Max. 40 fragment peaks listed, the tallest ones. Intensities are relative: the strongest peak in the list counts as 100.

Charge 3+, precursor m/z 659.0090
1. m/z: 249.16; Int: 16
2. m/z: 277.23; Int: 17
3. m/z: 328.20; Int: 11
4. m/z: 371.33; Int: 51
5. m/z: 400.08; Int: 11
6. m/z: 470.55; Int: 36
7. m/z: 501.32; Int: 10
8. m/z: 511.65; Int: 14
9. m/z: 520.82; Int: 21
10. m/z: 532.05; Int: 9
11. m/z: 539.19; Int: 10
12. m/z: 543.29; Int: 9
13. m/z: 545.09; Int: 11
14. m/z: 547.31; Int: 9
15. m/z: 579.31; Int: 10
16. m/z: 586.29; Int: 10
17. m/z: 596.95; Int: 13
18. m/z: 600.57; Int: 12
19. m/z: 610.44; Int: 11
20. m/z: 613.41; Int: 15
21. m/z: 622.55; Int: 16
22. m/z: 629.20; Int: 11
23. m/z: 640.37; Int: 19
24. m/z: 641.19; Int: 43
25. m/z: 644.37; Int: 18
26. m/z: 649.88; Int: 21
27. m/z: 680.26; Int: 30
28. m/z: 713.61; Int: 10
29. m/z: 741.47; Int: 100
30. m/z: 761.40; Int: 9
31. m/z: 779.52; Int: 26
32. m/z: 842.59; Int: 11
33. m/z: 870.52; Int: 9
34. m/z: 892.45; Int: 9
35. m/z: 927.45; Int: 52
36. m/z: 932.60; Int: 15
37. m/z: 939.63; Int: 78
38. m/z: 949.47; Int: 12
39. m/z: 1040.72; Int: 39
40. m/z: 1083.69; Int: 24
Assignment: (+57.02)-SSSVFDVLGVGEPPTAISR
Probability: 50%
Other possibilities: SSSVFD(+57.02)VLGVGEPPTAISR [15%]; anything else [35%]
The peaks do not settle the modification site.
Precursor neutral mass: 1974.005 Da
Assigned peaks, assuming the first: 741.47 [y7], 927.45 [y9], 371.33 [y7^2+], 680.26 [b6], 779.52 [y15^2+], 1083.69 [y11], 644.37 [y6], 949.47 [b9], 761.40 [b7-H2O], 870.52 [y8], 892.45 [b8], 547.31 [y5]

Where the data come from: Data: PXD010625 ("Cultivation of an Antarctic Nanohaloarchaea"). Digested with trypsin. The data come from Orbitrap Fusion Lumos. MS2 resolution: low (0.5 m/z tolerance).